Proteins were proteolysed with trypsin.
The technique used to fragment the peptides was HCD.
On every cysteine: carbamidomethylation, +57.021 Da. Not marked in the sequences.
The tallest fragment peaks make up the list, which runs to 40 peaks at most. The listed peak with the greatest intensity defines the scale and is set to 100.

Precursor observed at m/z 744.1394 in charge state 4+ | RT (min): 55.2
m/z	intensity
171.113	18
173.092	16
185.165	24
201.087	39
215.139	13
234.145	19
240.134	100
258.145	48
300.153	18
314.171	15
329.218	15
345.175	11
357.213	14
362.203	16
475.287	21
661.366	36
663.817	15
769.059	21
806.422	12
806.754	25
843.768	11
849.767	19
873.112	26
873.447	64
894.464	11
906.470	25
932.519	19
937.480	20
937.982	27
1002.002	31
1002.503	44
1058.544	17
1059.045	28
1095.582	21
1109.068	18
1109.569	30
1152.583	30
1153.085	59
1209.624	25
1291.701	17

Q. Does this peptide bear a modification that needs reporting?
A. None to report.

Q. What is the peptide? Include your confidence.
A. GSLVAELSTIESSHRDPVYGTIWLQSK
Confidence in the match: firm, 99%
Next best: none in contention

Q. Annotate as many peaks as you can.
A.
- 234.145: y2
- 362.203: y3
- 475.287: y4
- 661.366: y5
- 932.519: y8
- 1095.582: y9
- 1291.701: y11
- 937.480: y16++
- 1002.002: y17++
- 1058.544: y18++
- 1109.068: y19++
- 1152.583: y20++
- 806.422: y21+++
- 873.112: y23+++
- 258.145: b3
- 357.213: b4
- 345.175: y3-NH3
- 173.092: y3-NH3++
- 240.134: b3-H2O
- 329.218: a4
- 171.113: internal VA
- 201.087: internal AE
- 215.139: internal TI
- 300.153: internal VAE
- 314.171: internal AEL
- 806.754: y21+++ isotope
- 873.447: y23+++ isotope
- 937.982: y16++ isotope
- 1002.503: y17++ isotope
- 1059.045: y18++ isotope
- 1109.569: y19++ isotope
- 1153.085: y20++ isotope

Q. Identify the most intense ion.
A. The peak at m/z 240.134 belongs to b3-H2O, i.e. the first 3 residues (GSL), charge 1+ after loss of water.

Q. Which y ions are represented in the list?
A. y2, y3, y4, y5, y8, y9, y11, y16, y17, y18, y19, y20, y21 and y23.